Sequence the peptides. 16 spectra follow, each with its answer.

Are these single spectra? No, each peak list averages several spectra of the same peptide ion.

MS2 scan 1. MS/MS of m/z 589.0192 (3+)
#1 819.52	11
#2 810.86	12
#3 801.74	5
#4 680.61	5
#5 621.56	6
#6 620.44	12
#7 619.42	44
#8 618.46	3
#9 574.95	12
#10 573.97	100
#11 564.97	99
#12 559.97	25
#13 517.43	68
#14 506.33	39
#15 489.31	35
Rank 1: (+144.10)-GK(+144.10)LETESLLQSK(+144.10) (prob. 90%)
Assigned peaks: 506.33 (y3), 619.42 (y4), 819.52 (y6), 517.43 (b7^2+), 573.97 (b8^2+), 564.97 (b8-H2O^2+), 620.44 (y4 13C)

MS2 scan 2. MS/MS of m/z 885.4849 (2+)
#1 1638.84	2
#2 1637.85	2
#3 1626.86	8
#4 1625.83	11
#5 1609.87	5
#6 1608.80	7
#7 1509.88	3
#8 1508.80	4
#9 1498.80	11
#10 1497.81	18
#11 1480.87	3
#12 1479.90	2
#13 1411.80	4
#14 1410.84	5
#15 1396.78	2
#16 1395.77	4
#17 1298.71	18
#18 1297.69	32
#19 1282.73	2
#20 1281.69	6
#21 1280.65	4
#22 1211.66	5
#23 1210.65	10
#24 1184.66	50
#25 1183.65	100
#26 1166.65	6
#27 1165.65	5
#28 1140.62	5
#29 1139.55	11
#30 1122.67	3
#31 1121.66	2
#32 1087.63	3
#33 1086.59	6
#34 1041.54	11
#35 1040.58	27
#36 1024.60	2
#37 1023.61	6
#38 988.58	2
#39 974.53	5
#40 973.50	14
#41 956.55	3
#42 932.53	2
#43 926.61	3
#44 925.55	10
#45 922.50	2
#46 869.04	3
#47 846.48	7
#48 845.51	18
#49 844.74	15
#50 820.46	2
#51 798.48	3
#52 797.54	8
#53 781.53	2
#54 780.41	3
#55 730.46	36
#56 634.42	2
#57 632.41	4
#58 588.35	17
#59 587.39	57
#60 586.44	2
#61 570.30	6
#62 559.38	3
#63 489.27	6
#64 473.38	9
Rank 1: (+144.10)-QSLNPLQDVAANISR (prob. 99%)
Assigned peaks: 489.27 (y4), 730.46 (y7), 845.51 (y8), 973.50 (y9), 1086.59 (y10), 1183.65 (y11), 1297.69 (y12), 1410.84 (y13), 1497.81 (y14), 473.38 (b3), 587.39 (b4), 797.54 (b6), 925.55 (b7), 1040.58 (b8), 1139.55 (b9), 1210.65 (b10), 1281.69 (b11), 1395.77 (b12), 1508.80 (b13), 956.55 (y9-NH3), 1165.65 (y11-H2O), 1166.65 (y11-NH3), 1280.65 (y12-NH3), 1479.90 (y14-H2O), 570.30 (b4-NH3), 780.41 (b6-NH3), 1023.61 (b8-NH3), 1121.66 (b9-H2O), 1122.67 (b9-NH3), 559.38 (a4), 588.35 (b4 13C), 798.48 (b6 13C), 846.48 (y8 13C), 926.61 (b7 13C), 974.53 (y9 13C), 1024.60 (b8-NH3 13C), 1041.54 (b8 13C), 1087.63 (y10 13C), 1140.62 (b9 13C), 1184.66 (y11 13C), 1211.66 (b10 13C), 1282.73 (b11 13C), 1298.71 (y12 13C), 1396.78 (b12 13C), 1411.80 (y13 13C), 1498.80 (y14 13C), 1509.88 (b13 13C)

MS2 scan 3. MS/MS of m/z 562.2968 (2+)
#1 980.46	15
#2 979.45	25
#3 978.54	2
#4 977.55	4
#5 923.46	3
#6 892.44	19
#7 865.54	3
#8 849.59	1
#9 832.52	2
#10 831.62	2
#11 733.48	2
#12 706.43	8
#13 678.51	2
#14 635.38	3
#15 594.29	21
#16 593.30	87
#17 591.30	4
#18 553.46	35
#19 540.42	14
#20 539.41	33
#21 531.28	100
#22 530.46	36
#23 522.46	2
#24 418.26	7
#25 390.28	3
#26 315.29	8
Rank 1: (+144.10)-GIYDLGEGR (prob. 98%)
Assigned peaks: 418.26 (y4), 531.28 (y5), 315.29 (b2), 593.30 (b4), 706.43 (b5), 892.44 (b7), 553.46 (precursor-H2O^2+), 594.29 (b4 13C)

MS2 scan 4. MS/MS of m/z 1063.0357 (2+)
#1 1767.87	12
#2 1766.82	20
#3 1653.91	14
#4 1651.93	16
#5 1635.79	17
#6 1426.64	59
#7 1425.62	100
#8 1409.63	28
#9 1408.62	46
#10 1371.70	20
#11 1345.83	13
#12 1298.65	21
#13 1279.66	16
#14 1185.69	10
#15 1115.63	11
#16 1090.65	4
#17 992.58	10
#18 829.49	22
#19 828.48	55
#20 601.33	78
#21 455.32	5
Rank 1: (+144.10)-TINQVQETGSSVFDATQR (prob. 90%)
Assigned peaks: 1425.62 (y13), 1766.82 (y16), 601.33 (b4), 828.48 (b6), 1115.63 (b9), 1279.66 (y12-H2O), 1408.62 (y13-NH3), 1635.79 (y15-NH3), 455.32 (b3-H2O), 1185.69 (b10-NH3), 1371.70 (b12-NH3), 829.49 (b6 13C), 1409.63 (y13-NH3 13C), 1426.64 (y13 13C), 1767.87 (y16 13C)

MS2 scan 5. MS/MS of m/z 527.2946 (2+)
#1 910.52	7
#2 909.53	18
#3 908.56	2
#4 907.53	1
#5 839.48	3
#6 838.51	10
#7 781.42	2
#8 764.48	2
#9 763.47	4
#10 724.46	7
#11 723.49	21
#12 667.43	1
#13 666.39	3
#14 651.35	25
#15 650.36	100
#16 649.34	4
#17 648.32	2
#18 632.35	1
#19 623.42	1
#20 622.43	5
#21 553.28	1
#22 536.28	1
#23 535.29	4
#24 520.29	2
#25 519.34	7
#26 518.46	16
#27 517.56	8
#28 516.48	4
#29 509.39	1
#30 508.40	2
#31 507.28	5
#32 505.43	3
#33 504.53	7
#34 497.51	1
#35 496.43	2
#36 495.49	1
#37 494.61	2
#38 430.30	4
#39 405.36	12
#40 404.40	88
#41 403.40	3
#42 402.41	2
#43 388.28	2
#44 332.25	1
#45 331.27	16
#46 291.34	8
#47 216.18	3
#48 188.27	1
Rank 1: (+144.10)-ADGFDLK(+144.10) (prob. 99%)
Assigned peaks: 291.34 (y1), 404.40 (y2), 666.39 (y4), 723.49 (y5), 838.51 (y6), 216.18 (b1), 331.27 (b2), 388.28 (b3), 535.29 (b4), 650.36 (b5), 763.47 (b6), 649.34 (y4-NH3), 507.28 (a4), 622.43 (a5), 518.46 (precursor-H2O^2+), 405.36 (y2 13C), 536.28 (b4 13C), 651.35 (b5 13C), 667.43 (y4 13C), 724.46 (y5 13C), 764.48 (b6 13C), 839.48 (y6 13C)

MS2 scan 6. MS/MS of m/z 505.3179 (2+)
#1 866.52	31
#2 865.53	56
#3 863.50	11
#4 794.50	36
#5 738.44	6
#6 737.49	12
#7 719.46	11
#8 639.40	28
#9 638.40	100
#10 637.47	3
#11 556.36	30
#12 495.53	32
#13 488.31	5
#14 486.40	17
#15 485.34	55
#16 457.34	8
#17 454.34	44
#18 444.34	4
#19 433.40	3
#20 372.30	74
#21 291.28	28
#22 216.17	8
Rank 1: (+144.10)-AGVIAYK(+144.10) (prob. 99%)
Assigned peaks: 291.28 (y1), 454.34 (y2), 638.40 (y4), 737.49 (y5), 794.50 (y6), 216.17 (b1), 372.30 (b3), 485.34 (b4), 556.36 (b5), 719.46 (b6), 457.34 (a4), 486.40 (b4 13C), 639.40 (y4 13C), 738.44 (y5 13C)

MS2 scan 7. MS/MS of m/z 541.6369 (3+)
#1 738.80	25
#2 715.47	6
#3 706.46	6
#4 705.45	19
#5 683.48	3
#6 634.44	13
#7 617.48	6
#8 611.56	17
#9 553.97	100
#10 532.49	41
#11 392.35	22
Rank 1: (+144.10)-AGEDK(+144.10)EALETK(+144.10) (prob. 99%)
Assigned peaks: 392.35 (y2), 634.44 (y4), 705.45 (y5), 553.97 (y7^2+), 611.56 (y8^2+), 617.48 (y4-NH3), 706.46 (y5 13C)

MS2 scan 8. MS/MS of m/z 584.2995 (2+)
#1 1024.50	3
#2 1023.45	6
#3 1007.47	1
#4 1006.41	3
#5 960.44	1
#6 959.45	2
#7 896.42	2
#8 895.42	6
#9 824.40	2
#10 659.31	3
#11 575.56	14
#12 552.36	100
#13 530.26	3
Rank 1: (+144.10)-QAGEEAM(+15.99)K(+144.10) (prob. 90%)
Assigned peaks: 824.40 (y6), 895.42 (y7), 530.26 (b4), 659.31 (b5), 575.56 (precursor-H2O^2+), 896.42 (y7 13C)

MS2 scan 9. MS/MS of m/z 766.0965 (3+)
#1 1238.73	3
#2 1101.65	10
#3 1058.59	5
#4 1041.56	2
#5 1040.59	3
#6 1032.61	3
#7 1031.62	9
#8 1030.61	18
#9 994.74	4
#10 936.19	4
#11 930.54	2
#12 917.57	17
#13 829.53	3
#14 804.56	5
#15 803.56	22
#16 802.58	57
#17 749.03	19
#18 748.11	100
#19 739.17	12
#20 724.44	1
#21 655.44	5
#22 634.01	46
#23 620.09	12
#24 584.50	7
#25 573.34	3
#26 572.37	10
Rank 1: (+144.10)-ENAITVGTQHALDPLTTVK(+144.10) (prob. 90%)
Assigned peaks: 802.58 (y6), 917.57 (y7), 1030.61 (y8), 1101.65 (y9), 1238.73 (y10), 620.09 (y10^2+), 572.37 (b4), 829.53 (b7), 930.54 (b8), 1058.59 (b9), 634.01 (b11^2+), 748.11 (b13^2+), 655.44 (b5-H2O), 1040.59 (b9-H2O), 739.17 (b13-H2O^2+), 994.74 (b18-H2O^2+), 573.34 (b4 13C), 803.56 (y6 13C), 1031.62 (y8 13C)

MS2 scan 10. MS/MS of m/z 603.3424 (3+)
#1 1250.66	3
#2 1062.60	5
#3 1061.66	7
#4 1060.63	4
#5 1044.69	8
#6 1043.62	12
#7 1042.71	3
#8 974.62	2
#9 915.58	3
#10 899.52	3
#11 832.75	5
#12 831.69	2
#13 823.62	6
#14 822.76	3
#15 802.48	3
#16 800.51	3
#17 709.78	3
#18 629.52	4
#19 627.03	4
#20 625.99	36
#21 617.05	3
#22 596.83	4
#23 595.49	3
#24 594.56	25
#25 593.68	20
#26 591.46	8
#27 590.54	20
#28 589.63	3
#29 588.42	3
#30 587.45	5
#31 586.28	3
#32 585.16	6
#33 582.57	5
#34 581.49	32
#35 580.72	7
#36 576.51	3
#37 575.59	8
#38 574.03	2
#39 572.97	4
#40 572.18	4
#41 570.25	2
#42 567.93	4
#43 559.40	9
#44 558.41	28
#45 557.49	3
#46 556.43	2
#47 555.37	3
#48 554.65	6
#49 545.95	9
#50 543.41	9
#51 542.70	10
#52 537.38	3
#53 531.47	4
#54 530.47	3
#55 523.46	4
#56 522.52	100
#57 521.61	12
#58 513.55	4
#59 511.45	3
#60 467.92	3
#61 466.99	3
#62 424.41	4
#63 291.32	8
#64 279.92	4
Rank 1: (+144.10)-AEK(+144.10)TESSSAAPAVK(+144.10) (prob. 99%)
Assigned peaks: 291.32 (y1), 558.41 (y4), 629.52 (y5), 511.45 (b7^2+), 590.54 (b9^2+), 1250.66 (b10), 625.99 (b10^2+), 581.49 (b9-H2O^2+), 545.95 (y10^2+ or b8-H2O^2+), 559.40 (y4 13C)

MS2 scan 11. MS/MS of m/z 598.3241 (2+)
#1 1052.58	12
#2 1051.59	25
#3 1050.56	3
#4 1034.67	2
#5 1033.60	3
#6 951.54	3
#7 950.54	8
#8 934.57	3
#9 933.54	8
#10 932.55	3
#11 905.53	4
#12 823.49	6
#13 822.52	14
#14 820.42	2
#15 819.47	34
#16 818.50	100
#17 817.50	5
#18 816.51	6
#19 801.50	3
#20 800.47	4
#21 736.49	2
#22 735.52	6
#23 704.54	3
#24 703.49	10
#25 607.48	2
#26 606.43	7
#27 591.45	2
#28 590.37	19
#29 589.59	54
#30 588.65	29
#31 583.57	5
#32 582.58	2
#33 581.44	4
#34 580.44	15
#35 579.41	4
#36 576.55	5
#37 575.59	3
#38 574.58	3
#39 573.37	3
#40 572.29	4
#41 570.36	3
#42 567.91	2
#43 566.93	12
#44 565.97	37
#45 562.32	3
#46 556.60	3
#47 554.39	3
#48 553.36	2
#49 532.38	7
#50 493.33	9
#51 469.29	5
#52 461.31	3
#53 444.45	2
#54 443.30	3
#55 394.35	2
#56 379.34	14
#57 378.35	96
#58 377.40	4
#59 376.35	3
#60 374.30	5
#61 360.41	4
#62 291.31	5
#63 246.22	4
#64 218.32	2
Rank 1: (+144.10)-TQSELDSK(+144.10) (prob. 99%)
Assigned peaks: 291.31 (y1), 378.35 (y2), 493.33 (y3), 606.43 (y4), 735.52 (y5), 822.52 (y6), 950.54 (y7), 246.22 (b1), 374.30 (b2), 461.31 (b3), 703.49 (b5), 818.50 (b6), 905.53 (b7), 360.41 (y2-H2O), 932.55 (y7-H2O), 933.54 (y7-NH3), 443.30 (b3-H2O), 572.29 (b4-H2O), 800.47 (b6-H2O), 218.32 (a1), 589.59 (precursor-H2O^2+), 379.34 (y2 13C), 607.48 (y4 13C), 704.54 (b5 13C), 736.49 (y5 13C), 819.47 (b6 13C), 823.49 (y6 13C), 934.57 (y7-NH3 13C), 951.54 (y7 13C)

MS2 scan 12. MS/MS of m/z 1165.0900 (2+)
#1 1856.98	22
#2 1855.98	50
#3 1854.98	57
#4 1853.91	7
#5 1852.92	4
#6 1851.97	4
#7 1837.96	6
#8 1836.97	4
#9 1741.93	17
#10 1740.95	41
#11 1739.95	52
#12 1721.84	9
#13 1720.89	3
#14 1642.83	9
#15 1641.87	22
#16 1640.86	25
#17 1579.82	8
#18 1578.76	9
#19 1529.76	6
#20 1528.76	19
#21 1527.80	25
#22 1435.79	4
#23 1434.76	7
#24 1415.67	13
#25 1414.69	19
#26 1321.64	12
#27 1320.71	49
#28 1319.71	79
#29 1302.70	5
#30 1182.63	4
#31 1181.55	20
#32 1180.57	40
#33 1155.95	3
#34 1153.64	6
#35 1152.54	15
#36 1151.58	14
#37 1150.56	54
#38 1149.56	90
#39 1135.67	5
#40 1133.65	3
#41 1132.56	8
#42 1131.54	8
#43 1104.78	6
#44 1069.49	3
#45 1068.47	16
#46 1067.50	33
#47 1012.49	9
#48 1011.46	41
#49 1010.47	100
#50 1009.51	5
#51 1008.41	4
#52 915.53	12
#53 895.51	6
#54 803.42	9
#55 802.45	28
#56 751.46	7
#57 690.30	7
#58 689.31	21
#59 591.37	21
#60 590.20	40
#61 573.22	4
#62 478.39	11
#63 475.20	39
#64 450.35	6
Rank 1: (+144.10)-YGLLC(+57.02)GSDGLPHLIVN(+0.98)GDQR (prob. 95%)
Assigned peaks: 475.20 (y4), 590.20 (y5), 689.31 (y6), 802.45 (y7), 915.53 (y8), 1149.56 (y10), 1319.71 (y12), 1434.76 (y13), 1578.76 (y15), 1851.97 (y17), 478.39 (b3), 591.37 (b4), 751.46 (b5), 895.51 (b7), 1010.47 (b8), 1067.50 (b9), 1180.57 (b10), 1414.69 (b12), 1527.80 (b13), 1640.86 (b14), 1739.95 (b15), 1854.98 (b16), 1131.54 (y10-H2O), 1132.56 (y10-NH3), 1302.70 (y12-NH3), 1720.89 (y16-H2O), 1836.97 (b16-H2O), 1837.96 (b16-NH3), 450.35 (a3), 1152.54 (a10), 1721.84 (y16-NH3 or b15-H2O), 690.30 (y6 13C), 803.42 (y7 13C), 1011.46 (b8 13C), 1068.47 (b9 13C), 1133.65 (y10-NH3 13C), 1150.56 (y10 13C), 1181.55 (b10 13C), 1320.71 (y12 13C), 1415.67 (b12 13C), 1435.79 (y13 13C), 1528.76 (b13 13C), 1579.82 (y15 13C), 1641.87 (b14 13C), 1740.95 (b15 13C), 1852.92 (y17 13C), 1855.98 (b16 13C)

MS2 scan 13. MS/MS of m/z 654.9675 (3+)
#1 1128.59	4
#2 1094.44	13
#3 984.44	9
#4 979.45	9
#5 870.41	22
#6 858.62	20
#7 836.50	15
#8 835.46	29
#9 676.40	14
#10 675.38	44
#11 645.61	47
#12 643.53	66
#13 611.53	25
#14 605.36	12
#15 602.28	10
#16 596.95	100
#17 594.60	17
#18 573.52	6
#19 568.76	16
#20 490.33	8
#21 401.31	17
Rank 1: (+144.10)-SLC(+57.02)VAC(+57.02)GSNVGDGTEHR (prob. 90%)
Assigned peaks: 870.41 (y8), 984.44 (y9), 1128.59 (y11), 675.38 (b5), 835.46 (b6), 979.45 (b8), 490.33 (b8^2+), 596.95 (b10^2+), 676.40 (b5 13C), 836.50 (b6 13C)

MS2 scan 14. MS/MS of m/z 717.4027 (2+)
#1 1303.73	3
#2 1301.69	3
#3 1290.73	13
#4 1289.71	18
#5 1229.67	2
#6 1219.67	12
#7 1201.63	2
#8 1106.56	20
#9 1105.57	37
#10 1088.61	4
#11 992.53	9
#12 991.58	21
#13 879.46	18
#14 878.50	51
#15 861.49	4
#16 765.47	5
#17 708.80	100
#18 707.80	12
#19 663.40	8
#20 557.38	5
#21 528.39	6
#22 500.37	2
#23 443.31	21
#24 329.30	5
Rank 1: (+144.10)-AINLNTNNFIR (prob. 90%)
Assigned peaks: 663.40 (y5), 878.50 (y7), 991.58 (y8), 1105.57 (y9), 329.30 (b2), 443.31 (b3), 861.49 (y7-NH3), 1088.61 (y9-NH3), 1201.63 (y10-NH3), 528.39 (a4), 708.80 (precursor-H2O^2+), 879.46 (y7 13C), 992.53 (y8 13C), 1106.56 (y9 13C)

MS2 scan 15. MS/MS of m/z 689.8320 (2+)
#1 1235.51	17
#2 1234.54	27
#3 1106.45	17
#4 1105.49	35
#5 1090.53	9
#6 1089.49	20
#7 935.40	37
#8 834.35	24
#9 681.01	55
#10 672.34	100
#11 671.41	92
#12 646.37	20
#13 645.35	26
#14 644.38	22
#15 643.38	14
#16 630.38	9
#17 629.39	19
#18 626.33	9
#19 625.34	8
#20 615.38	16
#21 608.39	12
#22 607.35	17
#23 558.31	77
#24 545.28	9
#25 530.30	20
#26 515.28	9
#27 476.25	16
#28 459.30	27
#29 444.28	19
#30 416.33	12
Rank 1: (+144.10)-EGLTTQEGEDR (prob. 99%)
Assigned peaks: 476.25 (y4), 834.35 (y7), 935.40 (y8), 1105.49 (y10), 444.28 (b3), 545.28 (b4), 646.37 (b5), 1089.49 (b9), 416.33 (a3), 459.30 (y8-H2O^2+ or y4-NH3), 681.01 (precursor-H2O^2+), 1090.53 (b9 13C), 1106.45 (y10 13C)

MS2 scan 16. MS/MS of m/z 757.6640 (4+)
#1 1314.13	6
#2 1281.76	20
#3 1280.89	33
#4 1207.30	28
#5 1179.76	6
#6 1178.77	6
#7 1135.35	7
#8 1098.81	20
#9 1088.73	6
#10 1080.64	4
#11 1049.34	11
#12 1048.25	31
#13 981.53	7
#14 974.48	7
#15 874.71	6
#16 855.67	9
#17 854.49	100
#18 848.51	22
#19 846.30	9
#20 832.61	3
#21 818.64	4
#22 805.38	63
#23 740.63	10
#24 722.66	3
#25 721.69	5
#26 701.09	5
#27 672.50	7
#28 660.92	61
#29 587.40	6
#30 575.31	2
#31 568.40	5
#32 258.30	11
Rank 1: (+144.10)-LPLFGC(+57.02)TDSAQVLK(+144.10)EVEEC(+57.02)K(+144.10)K(+144.10) (prob. 99%)
Assigned peaks: 981.53 (y5), 1080.64 (y6), 660.92 (y13^3+), 1048.25 (y14^2+), 1098.81 (y15^2+), 1178.77 (y16^2+), 1207.30 (y17^2+), 805.38 (y17^3+), 1280.89 (y18^2+), 854.49 (y18^3+), 258.30 (b1), 672.50 (b5), 832.61 (b6), 1135.35 (b9), 568.40 (b9^2+), 974.48 (b15^2+), 1088.73 (b17^2+), 587.40 (a4), 848.51 (y18-H2O^3+ or y18-NH3^3+)

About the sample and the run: Taxon: Arabidopsis thaliana. Fragmentation by CID. Fragment masses are of low resolution, good to about 0.5 m/z.